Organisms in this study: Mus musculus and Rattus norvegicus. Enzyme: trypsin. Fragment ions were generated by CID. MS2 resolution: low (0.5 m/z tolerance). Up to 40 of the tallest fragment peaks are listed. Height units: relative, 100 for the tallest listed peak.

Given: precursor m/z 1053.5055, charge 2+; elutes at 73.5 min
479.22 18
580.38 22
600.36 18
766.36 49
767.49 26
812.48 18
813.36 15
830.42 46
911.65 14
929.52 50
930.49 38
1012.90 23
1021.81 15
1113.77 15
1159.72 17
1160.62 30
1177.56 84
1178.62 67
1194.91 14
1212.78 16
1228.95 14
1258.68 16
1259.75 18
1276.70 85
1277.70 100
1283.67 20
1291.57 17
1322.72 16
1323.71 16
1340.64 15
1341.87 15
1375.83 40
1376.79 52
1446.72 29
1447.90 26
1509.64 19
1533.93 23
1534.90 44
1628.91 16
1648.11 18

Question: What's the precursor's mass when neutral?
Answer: 2104.996 Da, calculated as (m/z − 1.00728) × 2.

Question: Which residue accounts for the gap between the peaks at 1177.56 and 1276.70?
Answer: Measured gap 99.14 versus residue mass 99.07: a match to valine (V).

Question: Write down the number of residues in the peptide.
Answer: Residues: 18.

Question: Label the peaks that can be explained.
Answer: 479.22 (y4); 580.38 (y5); 766.36 (y6); 767.49 (y6 iso1); 812.48 (b8-H2O); 830.42 (b8); 929.52 (y7 or b9); 1177.56 (y9); 1178.62 (y9 iso1); 1258.68 (y10-H2O); 1276.70 (y10); 1322.72 (b12-H2O); 1323.71 (b12-NH3); 1340.64 (b12); 1375.83 (y11); 1446.72 (y12); 1447.90 (y12 iso1); 1509.64 (b13-NH3); 1533.93 (y13); 1628.91 (y14-H2O)

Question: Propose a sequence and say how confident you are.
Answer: NDVMLSAVVM[Oxidation]TYWTNFAK 99%

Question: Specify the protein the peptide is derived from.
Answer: Neuroligin-1 (Nlgn1, Q99K10, Mus musculus), residues 551 to 568 (not unique: other genes encoding it, 8).